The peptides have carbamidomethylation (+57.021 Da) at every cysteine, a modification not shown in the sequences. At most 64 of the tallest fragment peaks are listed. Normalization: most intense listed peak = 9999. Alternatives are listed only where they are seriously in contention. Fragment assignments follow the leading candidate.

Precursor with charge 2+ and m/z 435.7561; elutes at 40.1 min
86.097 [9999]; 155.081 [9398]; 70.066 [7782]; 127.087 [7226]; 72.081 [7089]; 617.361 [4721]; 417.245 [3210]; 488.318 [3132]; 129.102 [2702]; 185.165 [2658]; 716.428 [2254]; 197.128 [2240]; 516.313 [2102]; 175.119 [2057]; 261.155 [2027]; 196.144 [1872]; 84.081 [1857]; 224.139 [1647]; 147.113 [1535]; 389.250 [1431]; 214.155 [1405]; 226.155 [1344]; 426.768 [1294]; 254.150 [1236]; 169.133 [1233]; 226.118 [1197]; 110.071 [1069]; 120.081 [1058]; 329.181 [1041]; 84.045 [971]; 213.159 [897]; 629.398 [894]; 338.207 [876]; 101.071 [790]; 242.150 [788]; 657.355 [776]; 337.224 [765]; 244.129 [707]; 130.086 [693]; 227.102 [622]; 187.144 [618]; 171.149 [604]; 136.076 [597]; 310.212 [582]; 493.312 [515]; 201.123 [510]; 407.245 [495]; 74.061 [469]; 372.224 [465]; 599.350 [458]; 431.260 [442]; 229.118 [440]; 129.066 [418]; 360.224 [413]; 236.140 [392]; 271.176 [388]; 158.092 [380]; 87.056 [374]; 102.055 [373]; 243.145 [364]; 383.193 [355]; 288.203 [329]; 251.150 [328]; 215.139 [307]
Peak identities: 175.119 (y1 +R); 288.203 (y2 +I); 389.250 (y3 +T); 488.318 (y4 +V); 617.361 (y5 +E); 716.428 (y6 +V); 407.245 (y7(2+) +P); 155.081 (b2 +GP); 254.150 (b3 +V); 383.193 (b4 +E); 158.092 (y1-NH3); 271.176 (y2-NH3); 372.224 (y3-NH3); 599.350 (y5-H2O); 236.140 (b3-H2O); 127.087 (a2); 226.155 (a3); 169.133 (internal PV-CO); 187.144 (internal TI-CO); 197.128 (internal PV); 201.123 (internal VT); 215.139 (internal TI); 229.118 (internal VE); 70.066 (immonium P); 72.081 (immonium V); 74.061 (immonium T); 84.045 (immonium E-H2O); 86.097 (immonium L/I); 102.055 (immonium E)
Ranked matches:
1) GPVEVTIR, probability 0.99
Modifications: none | Monoisotopic mass: 869.4971 Da | Error: +0.7 ppm | Bonds covered: 7 of 7 | Measured neutral mass: 869.498 Da
Probable second peptide in the scan: QLIVGVNK (2+, m/z 435.77): 147.113 (y1); 242.150 (b2); 261.155 (y2); 360.224 (y3); 417.245 (y4); 516.313 (y5); 629.398 (y6)

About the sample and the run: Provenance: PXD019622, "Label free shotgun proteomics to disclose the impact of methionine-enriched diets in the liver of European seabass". Biological source: Dicentrarchus labrax. Recorded for this sample: material: liver; time: 85 days of feeding. Digest: trypsin. Measured on Q Exactive.